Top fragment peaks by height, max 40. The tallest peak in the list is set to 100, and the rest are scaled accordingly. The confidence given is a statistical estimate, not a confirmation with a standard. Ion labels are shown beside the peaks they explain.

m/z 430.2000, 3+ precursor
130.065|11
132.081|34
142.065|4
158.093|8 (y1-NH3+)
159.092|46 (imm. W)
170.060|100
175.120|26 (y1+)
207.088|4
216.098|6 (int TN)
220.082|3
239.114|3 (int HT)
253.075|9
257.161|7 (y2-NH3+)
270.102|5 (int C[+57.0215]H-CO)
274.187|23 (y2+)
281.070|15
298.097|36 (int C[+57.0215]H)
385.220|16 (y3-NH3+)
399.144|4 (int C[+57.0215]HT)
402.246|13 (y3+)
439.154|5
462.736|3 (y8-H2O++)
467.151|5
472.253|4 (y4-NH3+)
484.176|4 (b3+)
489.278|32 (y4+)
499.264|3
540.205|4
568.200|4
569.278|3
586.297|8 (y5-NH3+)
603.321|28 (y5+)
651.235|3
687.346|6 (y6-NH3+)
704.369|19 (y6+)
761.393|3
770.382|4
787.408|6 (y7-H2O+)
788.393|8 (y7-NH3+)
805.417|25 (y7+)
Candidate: WC[+57.0215]HTTNSQVR [confident, 99%]
Modified residues: carbamidomethylation on C2
Calculated mass: 1287.5779 Da
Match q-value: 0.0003
Protein: Plasminogen (PLG, P00747)
Location: 334-343
Protein's organism: Homo sapiens
Termini: one end was not made by the enzyme
Residues whose order the peaks leave open: W1-H3

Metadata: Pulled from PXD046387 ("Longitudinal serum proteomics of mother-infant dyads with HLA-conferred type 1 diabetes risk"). Sample: Homo sapiens. Serum proteomes were profiled longitudinally in mother-infant dyads with HLA-conferred type 1 diabetes susceptibility, where infants were weaned to extensively hydrolyzed or regular infant formula. Maternal samples were taken in pregnancy, at delivery and postpartum, and infant samples from cord blood onward, to study feeding effects, dyad correlations and perinatal and age-related changes. Experimental condition: material: serum; clinical group: HLA-conferred type 1 diabetes risk. Digestion enzyme: trypsin. The peptide ions were fragmented by HCD; the mass spectrometer was Q Exactive HF.